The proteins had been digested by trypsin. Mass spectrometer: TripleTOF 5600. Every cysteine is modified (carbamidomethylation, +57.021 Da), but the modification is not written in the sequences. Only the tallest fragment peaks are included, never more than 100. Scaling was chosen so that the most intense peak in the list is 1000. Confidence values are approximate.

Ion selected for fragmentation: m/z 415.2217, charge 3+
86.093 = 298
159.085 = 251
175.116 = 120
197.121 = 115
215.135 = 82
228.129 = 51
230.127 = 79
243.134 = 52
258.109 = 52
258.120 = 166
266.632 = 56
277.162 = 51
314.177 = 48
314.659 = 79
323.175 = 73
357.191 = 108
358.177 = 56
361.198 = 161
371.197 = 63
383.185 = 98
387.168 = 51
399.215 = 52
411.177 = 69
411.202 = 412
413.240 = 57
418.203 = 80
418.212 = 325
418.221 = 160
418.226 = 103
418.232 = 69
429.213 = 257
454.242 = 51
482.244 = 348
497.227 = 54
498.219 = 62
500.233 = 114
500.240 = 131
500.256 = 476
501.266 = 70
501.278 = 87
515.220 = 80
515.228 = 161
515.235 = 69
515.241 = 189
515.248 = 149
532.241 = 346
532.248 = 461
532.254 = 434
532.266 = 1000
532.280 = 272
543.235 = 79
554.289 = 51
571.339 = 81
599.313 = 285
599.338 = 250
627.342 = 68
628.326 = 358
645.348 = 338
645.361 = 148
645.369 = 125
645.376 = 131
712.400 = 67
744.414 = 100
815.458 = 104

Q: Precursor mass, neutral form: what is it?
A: 1242.643 Da [(m/z − 1.00728) × 3].

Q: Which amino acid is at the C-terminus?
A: R (arginine).

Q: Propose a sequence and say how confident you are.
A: ELWAVLNGWR
Estimated confidence: confident, 99%

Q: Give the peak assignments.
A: y1 (175.116), a2 (215.135), b2 (243.134), y4-NH3++ (258.120), y4++ (266.632), y5-NH3++ (314.659), y5++ (323.175), WAV internal (357.191), y2 (361.198), b3-H2O (411.202), y3 (418.221), b3 (429.213), b4-H2O (482.244), b4 (500.256), y8++ (501.266), y4-NH3 (515.235), y4 (532.266), b5 (599.313), y5-NH3 (628.326), y5 (645.348), b6 (712.400), y6 (744.414), y7 (815.458)

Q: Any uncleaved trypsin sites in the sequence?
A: Missed sites: 0.

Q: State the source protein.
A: Sorcin (SRI, P30626), residues 97 to 106.

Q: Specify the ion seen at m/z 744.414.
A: The peak at m/z 744.414 is y6: the last 6 residues (VLNGWR), charge 1+.

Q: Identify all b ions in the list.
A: b2, b3, b4, b5 and b6.